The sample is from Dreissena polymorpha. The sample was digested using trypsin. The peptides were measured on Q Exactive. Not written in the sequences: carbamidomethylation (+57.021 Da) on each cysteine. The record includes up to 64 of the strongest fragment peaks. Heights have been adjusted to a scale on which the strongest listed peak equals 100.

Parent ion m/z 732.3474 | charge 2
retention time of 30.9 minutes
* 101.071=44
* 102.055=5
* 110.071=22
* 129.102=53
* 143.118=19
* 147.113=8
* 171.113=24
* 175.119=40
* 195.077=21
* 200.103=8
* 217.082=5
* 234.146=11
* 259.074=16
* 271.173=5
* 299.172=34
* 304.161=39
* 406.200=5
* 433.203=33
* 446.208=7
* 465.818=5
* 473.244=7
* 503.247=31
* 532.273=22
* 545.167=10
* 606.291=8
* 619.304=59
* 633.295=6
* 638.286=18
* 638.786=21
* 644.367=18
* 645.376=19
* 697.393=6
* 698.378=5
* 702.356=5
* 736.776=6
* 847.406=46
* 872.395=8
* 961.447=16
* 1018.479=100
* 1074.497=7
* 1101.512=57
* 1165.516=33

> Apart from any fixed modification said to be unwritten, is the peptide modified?
The answer is yes: oxidation on M4.

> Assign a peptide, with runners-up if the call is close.
  VAQM(ox)GNDLSVEER 90%

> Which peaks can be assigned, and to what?
101.071,Q immonium
102.055,E immonium
143.118,a(2)+
171.113,b(2)+
175.119,y(1)+
200.103,int AQ
271.173,a(3)+
299.172,b(3)+
304.161,y(2)+
433.203,y(3)+
446.208,b(4)+
532.273,y(4)+
619.304,y(5)+
638.286,y(11)-H2O++
638.786,y(11)-H2O++ 13C
1018.479,y(9)+
1101.512,y(10)-CH4SO+
1165.516,y(10)+

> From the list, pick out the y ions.
y1, y2, y3, y4, y5, y9 and y10.

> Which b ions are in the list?
b2, b3 and b4.

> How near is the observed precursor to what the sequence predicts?
m/z calculated: 732.3434. Resulting error: +5.5 ppm.

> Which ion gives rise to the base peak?
m/z 1018.479 corresponds to y(9)+, i.e. the last 9 residues (GNDLSVEER), charge 1+.